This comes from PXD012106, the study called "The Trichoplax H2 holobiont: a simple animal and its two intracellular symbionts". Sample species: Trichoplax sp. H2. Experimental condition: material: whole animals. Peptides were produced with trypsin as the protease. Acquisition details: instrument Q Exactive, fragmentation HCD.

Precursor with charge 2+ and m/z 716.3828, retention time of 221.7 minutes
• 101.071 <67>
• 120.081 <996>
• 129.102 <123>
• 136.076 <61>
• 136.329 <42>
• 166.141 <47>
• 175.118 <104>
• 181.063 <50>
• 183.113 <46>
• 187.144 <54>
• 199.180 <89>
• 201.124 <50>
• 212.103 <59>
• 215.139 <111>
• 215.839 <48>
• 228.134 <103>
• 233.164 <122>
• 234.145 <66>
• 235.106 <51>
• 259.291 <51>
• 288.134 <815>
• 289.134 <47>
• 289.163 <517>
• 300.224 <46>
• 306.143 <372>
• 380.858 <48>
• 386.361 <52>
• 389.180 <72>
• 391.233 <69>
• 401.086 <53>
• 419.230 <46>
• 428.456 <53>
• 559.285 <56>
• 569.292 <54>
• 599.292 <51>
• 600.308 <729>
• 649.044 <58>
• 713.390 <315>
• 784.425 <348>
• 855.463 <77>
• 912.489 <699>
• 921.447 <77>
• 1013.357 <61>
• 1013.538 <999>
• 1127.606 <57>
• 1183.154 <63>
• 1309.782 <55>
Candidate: ASFITGAALPVDGGR [99%]
Modifications: none; Calculated monoisotopic mass: 1430.7518 Da; Precursor mass error: -0.5 ppm; Protein match: Uncharacterized protein (TRIADDRAFT_63298, B3RXK7); Protein positions: 228-242; Precursor neutral mass: 1430.751 Da; Order taken from the database: A1-F3, P10-D12
Fragment matches:
• 101.071 <67> [none]
• 120.081 <996> [imm. F]
• 129.102 <123> [none]
• 136.076 <61> [none]
• 136.329 <42> [none]
• 166.141 <47> [none]
• 175.118 <104> [y1]
• 181.063 <50> [none]
• 183.113 <46> [none]
• 187.144 <54> [int IT-CO]
• 199.180 <89> [none]
• 201.124 <50> [none]
• 212.103 <59> [none]
• 215.139 <111> [int IT]
• 215.839 <48> [none]
• 228.134 <103> [none]
• 233.164 <122> [none]
• 234.145 <66> [none]
• 235.106 <51> [int SF]
• 259.291 <51> [none]
• 288.134 <815> [b3-H2O]
• 289.134 <47> [none]
• 289.163 <517> [y3]
• 300.224 <46> [none]
• 306.143 <372> [b3]
• 380.858 <48> [none]
• 386.361 <52> [none]
• 389.180 <72> [none]
• 391.233 <69> [a4]
• 401.086 <53> [none]
• 419.230 <46> [b4]
• 428.456 <53> [none]
• 559.285 <56> [b6-H2O]
• 569.292 <54> [none]
• 599.292 <51> [none]
• 600.308 <729> [y6]
• 649.044 <58> [none]
• 713.390 <315> [y7]
• 784.425 <348> [y8]
• 855.463 <77> [y9]
• 912.489 <699> [y10]
• 921.447 <77> [none]
• 1013.357 <61> [none]
• 1013.538 <999> [y11]
• 1127.606 <57> [none]
• 1183.154 <63> [none]
• 1309.782 <55> [none]